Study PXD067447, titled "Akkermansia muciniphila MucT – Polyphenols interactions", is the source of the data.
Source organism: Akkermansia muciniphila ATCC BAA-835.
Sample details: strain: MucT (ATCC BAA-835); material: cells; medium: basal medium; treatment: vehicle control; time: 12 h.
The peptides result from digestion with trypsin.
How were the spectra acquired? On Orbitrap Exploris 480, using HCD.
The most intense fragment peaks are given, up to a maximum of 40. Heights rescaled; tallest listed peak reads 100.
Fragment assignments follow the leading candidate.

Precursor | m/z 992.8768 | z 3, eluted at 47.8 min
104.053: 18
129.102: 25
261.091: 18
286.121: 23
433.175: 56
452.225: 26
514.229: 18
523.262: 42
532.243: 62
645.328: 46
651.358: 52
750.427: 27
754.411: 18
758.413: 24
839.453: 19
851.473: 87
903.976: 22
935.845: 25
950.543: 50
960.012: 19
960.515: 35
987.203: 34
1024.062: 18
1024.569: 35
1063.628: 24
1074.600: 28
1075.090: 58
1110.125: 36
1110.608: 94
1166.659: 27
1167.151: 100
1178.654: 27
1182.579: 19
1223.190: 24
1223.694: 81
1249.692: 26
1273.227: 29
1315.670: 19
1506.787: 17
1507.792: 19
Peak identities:
104.053 → immonium M
261.091 → int. ME
286.121 → b3-H2O
433.175 → b4
452.225 → y4
514.229 → b5-H2O
523.262 → y5
532.243 → b5
645.328 → b6
651.358 → y6
750.427 → y7
758.413 → b7
851.473 → y8
950.543 → y9
960.012 → y19^2
960.515 → y19^2 isotope
987.203 → precursor-NH3^3
1024.062 → y20^2
1024.569 → y20^2 isotope
1063.628 → y10
1178.654 → y11
1223.190 → y24^2
1249.692 → y12
1506.787 → y15
1507.792 → y15 isotope
Call: ATMEVILATKIEGLGAEADLVTVKAGYGR, 99%
PTMs: none
Formula: C131H222N34O42S
Theoretical neutral mass: 2975.6002 Da
Explained intensity: 58%
Observed mass: 2975.609 Da
Stretches of unproven order: A1-E4, A8-T9, I11-L14, G15-E17, G26-R29